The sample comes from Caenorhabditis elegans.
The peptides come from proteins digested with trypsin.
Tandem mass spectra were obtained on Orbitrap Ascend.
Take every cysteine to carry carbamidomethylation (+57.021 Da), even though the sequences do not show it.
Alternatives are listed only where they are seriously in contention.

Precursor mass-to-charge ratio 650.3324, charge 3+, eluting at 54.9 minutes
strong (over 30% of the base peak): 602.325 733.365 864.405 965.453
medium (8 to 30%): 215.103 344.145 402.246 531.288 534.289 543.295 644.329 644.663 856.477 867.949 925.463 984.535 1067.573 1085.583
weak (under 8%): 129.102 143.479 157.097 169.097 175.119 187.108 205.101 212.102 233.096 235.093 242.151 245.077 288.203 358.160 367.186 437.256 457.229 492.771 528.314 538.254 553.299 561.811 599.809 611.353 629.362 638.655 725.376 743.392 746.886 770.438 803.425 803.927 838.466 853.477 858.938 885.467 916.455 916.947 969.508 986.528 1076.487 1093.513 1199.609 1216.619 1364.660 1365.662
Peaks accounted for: 175.119 = y_1, 187.108 = a_2, 205.101 = internal TM-28, 215.103 = b_2, 233.096 = internal TM, 242.151 = internal LQ, 245.077 = internal DE, 288.203 = y_2, 344.145 = b_3, 358.160 = internal DEL, 367.186 = y_6^2+, 402.246 = y_3, 457.229 = b_4, 492.771 = b_9^2+, 531.288 = y_4, 534.289 = b_10-18^2+, 538.254 = y_9-18^2+, 543.295 = b_10^2+, 599.809 = b_11-18^2+, 602.325 = y_5, 644.329 = p-18^3+, 644.663 = p-17^3+, 725.376 = b_7-18, 733.365 = y_6, 743.392 = b_7, 746.886 = y_13^2+, 803.425 = y_14^2+, 803.927 = y_14^2+ 13C, 838.466 = b_8-18, 856.477 = b_8, 858.938 = y_15-18^2+, 864.405 = y_7, 867.949 = y_15^2+, 916.455 = y_16-18^2+, 916.947 = y_16-17^2+, 925.463 = y_16^2+, 965.453 = y_8, 984.535 = b_9, 1067.573 = b_10-18, 1076.487 = y_9-17, 1085.583 = b_10, 1093.513 = y_9, 1216.619 = b_11, 1364.660 = y_12, 1365.662 = y_12 13C
Proposed sequence: VDELKGTLQTMMAENIR
Est. probability: 99%
Calculated monoisotopic mass: 1947.9758 Da | Precursor error: -0.2 ppm | Share of listed intensity explained: 88% | Protein: Chromosome condensation protein dpy-27 (dpy-27, P48996) | Protein positions: 529-545 | Protein's organism: Caenorhabditis elegans